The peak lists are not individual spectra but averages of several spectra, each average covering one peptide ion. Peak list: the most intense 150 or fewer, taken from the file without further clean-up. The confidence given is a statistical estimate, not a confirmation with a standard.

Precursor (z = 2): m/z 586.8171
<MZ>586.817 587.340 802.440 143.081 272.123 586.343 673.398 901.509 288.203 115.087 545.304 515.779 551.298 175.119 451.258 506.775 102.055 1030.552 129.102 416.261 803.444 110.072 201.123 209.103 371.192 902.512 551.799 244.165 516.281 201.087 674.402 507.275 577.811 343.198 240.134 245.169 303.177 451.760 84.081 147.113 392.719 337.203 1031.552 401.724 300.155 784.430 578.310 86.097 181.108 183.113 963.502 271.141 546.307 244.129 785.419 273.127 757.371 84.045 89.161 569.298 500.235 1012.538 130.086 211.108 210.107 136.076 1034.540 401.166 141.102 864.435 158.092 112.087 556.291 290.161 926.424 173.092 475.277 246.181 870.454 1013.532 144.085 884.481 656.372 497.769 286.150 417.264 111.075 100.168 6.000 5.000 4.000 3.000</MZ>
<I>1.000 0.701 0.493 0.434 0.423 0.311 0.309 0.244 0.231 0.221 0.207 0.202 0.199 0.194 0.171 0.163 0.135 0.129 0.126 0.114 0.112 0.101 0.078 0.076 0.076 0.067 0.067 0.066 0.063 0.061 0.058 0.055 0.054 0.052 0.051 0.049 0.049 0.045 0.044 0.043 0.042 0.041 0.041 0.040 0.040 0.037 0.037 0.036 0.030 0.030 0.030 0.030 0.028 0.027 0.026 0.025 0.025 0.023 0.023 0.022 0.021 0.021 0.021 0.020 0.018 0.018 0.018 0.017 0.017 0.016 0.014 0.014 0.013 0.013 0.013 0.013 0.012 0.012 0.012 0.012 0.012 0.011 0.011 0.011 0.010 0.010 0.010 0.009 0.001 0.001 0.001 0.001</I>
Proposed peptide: AAEVEKELQR (prob. 99%)
PTMs: none
Formula: C49H85N15O18
Monoisotopic mass: 1171.6197 Da
Cleavages seen: 9 of 9
Protein match: 2-isopropylmalate synthase (leuA, P09151)
Species: Escherichia coli
Residues whose order the peaks leave open: none
Peak assignments: 84.045 imm E-18 | 84.081 imm K-17 | 86.097 imm L/I | 102.055 imm E | 112.087 imm R-17 | 115.087 a2 | 143.081 b2 | 144.085 b2 13C | 158.092 y1-17 | 173.092 int(AE-28) | 175.119 y1 | 201.087 int(AE) | 244.129 a3 | 272.123 b3 | 273.127 b3 13C | 286.150 y2-17 | 300.155 int(AEV) | 303.177 y2 | 337.203 y5^2 | 343.198 a4 | 371.192 b4 | 392.719 y6-18^2 | 401.724 y6^2 | 416.261 y3 | 417.264 y3 13C | 451.258 y7^2 | 451.760 y7^2 13C | 500.235 b5 | 506.775 y8-18^2 | 507.275 y8-18^2 13C | 515.779 y8^2 | 516.281 y8^2 13C | 545.304 y4 | 546.307 y4 13C | 551.298 y9^2 | 551.799 y9^2 13C | 577.811 precursor-18^2 | 578.310 precursor-18^2 13C | 586.817 precursor^2 | 656.372 y5-17 | 673.398 y5 | 674.402 y5 13C | 757.371 b7 | 784.430 y6-18 | 785.419 y6-17 | 802.440 y6 | 803.444 y6 13C | 870.454 b8 | 884.481 y7-17 | 901.509 y7 | 902.512 y7 13C | 1012.538 y8-18 | 1013.532 y8-18 13C | 1030.552 y8 | 1031.552 y8 13C

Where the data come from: Sample: Escherichia coli. The peptide ions were fragmented by HCD.